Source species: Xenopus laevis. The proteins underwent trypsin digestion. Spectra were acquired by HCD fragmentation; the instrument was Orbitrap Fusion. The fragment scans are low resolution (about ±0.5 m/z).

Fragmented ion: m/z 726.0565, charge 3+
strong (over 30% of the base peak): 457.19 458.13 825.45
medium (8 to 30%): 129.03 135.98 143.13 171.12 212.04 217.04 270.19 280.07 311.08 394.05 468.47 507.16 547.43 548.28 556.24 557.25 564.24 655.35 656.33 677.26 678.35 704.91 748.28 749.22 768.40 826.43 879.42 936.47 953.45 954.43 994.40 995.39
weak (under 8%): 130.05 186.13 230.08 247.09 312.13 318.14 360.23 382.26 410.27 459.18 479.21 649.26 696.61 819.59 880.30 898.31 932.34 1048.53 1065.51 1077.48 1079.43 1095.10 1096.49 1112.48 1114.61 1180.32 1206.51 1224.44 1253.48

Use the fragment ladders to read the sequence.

Since the precursor at m/z 726.0565 has charge 3+, its neutral mass is 2175.148 Da.

y ladder from the C-terminus, baseline water + proton = 19.018:
y? 360.23: +341.21 = a gap (residues unknown)
y? 457.19: +96.96 = P
y? 556.24: +99.05 = V
y? 655.35: +99.11 = V
y? 768.40: +113.05 = L/I
y? 825.45: +57.05 = G
y? 953.45: +128.00 = K/Q
What remains between the final y ion and the whole peptide (MH+)? 1222.70 = a gap (residues unknown)

Take a proton (1.007) as the start and read the b series from the N-terminus:
b2 143.13: +142.12 = possibly A + A
b3 280.07: +136.94 = H
b4 394.05: +113.98 = N
b5 507.16: +113.11 = L/I
b6 564.24: +57.08 = G
b7 677.26: +113.02 = L/I
b8 748.28: +71.02 = A
b9 879.42: +131.14 = M
b10 994.40: +114.98 = D

Joining the ladders at b 994.40 and y 953.45: 229.31 = possibly D + N, or K/Q + T

Together the steps give <142.12>HNLGLAMD<229.31>(K/Q)GLVVP<341.21>, with each open stretch written as its mass. L stands for leucine or isoleucine, which have the same mass.

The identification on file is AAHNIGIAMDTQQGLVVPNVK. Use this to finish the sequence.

AA weighs 142.074, for the gap of 142.12.
TQ weighs 229.106, for the gap of 229.31.
NVK weighs 341.206, for the gap of 341.21.
Calculated mass 2175.147 Da; observed 2175.148 Da.

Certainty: 0.99
Marked peaks:
y1-H2O 129.03
b2 143.13
b3 280.07
y3 360.23
b4 394.05
y4 457.19
y4 isotope 458.13
a5 479.21
b5 507.16
b11^2 548.28
y5 556.24
y5 isotope 557.25
b6 564.24
y6 655.35
y6 isotope 656.33
b7 677.26
b14^2 704.91
b8 748.28
b8 isotope 749.22
y7 768.40
y8 825.45
y8 isotope 826.43
b9 879.42
b9 isotope 880.30
y9-NH3 936.47
y9 953.45
b10 994.40
b11-H2O 1077.48
b12-NH3 1206.51